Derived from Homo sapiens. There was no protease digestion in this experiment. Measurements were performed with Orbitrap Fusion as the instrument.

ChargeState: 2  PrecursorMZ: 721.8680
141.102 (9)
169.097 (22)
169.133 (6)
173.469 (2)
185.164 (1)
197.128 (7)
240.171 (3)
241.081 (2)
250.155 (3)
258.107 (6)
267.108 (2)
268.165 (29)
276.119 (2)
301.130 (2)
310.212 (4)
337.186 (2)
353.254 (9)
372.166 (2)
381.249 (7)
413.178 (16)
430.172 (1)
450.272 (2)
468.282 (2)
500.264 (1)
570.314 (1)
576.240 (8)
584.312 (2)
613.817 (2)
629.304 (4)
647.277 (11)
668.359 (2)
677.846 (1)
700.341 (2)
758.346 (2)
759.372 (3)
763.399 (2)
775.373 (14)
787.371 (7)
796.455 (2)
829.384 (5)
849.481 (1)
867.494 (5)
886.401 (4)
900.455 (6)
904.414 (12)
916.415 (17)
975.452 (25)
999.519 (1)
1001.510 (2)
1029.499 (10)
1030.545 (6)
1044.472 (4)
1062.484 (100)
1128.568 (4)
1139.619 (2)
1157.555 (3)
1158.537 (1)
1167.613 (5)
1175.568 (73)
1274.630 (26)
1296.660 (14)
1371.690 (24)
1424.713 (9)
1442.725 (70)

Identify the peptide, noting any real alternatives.
APVISAEKAYHEQ, probability 0.99

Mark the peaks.
1062.484 = y9; 1175.568 = y10; 1442.725 = p; 268.165 = b3; 1274.630 = y11; 975.452 = y8; 1371.690 = y12; 169.097 = b2; 413.178 = y3; 775.373 = y6; 1296.660 = b12; 904.414 = y7; 647.277 = y5; 353.254 = a4; 141.102 = a2; 576.240 = y4; 197.128 = int PV; 381.249 = b4; 258.107 = y2-H2O; 169.133 = int PV-CO; 1167.613 = b11; 867.494 = b9; 310.212 = int PVI; 1044.472 = y9-H2O; 629.304 = y11-NH3++; 886.401 = y7-H2O; 250.155 = b3-H2O; 240.171 = a3; 1157.555 = y10-H2O; 468.282 = b5; 301.130 = int YH; 668.359 = b7; 276.119 = y2; 372.166 = int AYH; 267.108 = int HE; 584.312 = b11++; 1139.619 = a11; 796.455 = b8; 758.346 = y6-NH3; 450.272 = b5-H2O; 500.264 = int KAYH; 1158.537 = y10-NH3; 430.172 = int YHE; 849.481 = b9-H2O

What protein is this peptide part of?
Tubulin alpha-1A chain (TUBA1A, Q71U36), residues 273 to 285; the same sequence is also encoded elsewhere (other genes: 5).

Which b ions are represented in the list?
b2, b3, b4, b5, b7, b8, b9, b11 and b12.

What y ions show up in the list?
y2, y3, y4, y5, y6, y7, y8, y9, y10, y11 and y12.

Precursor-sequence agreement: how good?
Calculated m/z: 721.8673; error: +0.9 ppm.